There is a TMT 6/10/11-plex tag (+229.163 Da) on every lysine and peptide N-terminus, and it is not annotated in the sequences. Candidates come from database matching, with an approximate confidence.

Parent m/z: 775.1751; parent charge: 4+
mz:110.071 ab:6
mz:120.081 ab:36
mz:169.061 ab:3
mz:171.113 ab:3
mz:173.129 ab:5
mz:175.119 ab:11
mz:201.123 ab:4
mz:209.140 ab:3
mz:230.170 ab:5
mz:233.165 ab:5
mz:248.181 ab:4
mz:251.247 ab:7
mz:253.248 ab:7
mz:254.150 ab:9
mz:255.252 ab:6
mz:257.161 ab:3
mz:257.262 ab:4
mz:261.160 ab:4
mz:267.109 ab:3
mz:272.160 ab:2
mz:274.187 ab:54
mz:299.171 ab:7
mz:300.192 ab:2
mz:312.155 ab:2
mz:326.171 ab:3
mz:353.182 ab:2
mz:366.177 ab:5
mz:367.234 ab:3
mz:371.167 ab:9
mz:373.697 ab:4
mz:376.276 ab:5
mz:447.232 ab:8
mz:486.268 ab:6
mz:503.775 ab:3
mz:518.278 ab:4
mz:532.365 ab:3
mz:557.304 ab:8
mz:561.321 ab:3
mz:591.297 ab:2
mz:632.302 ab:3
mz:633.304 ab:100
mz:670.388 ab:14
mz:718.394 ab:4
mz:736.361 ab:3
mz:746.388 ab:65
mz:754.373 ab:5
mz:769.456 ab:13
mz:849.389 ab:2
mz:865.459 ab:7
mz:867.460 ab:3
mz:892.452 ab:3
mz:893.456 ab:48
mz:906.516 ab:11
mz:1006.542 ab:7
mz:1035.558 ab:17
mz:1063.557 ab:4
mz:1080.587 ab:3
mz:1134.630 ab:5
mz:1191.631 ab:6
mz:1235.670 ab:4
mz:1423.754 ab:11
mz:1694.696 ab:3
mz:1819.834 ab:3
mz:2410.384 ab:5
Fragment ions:
175.119	y1 +R
274.187	y2 +V
486.268	y4 +PD
557.304	y5 +A
670.388	y6 +I
769.456	y7 +V
906.516	y8 +H
1035.558	y9 +E
1134.630	y10 +V
1235.670	y11 +T
1423.754	y13 +ST
518.278	b3 +SSN
633.304	b4 +D
746.388	b5 +I
893.456	b6 +F
1006.542	b7 +L
1063.557	b8 +G
1191.631	b9 +Q
257.161	y2-NH3
718.394	a5
865.459	a6
171.113	internal-LG
173.129	internal-SL-CO
201.123	internal-SL
233.165	internal-IF-CO
254.150	internal-LAS-H2O
261.160	internal-IF
267.109	internal-EH
272.160	internal-LAS
299.171	internal-LGQ
300.192	internal-SLV
312.155	internal-PDV
366.177	internal-VEH
110.071	immonium H
120.081	immonium F
230.170	cleaved tag
Interpretation: SSNDIFLGQLASLVSTTVEHVIAPDVR
Estimated confidence: almost certain, 99%
Other possibilities: n/a
PTMs: only the fixed ones
Chemical formula: C134[13C]4H226N35[15N]O44
Theoretical neutral mass: 3096.6658 Da
Bond coverage: 18 of 26
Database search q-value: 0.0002
From protein: DUF7906 domain-containing protein (KIW84_040843, A0A9D5AQQ6)
Position in protein: 306-332
Taxon: Pisum sativum
Measured neutral mass: 3096.671 Da

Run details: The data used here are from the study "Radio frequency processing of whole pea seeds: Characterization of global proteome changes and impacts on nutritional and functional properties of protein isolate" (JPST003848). Source organism: Lathyrus oleraceus subsp. oleraceus. Digested with trypsin. Acquisition was done on Q Exactive.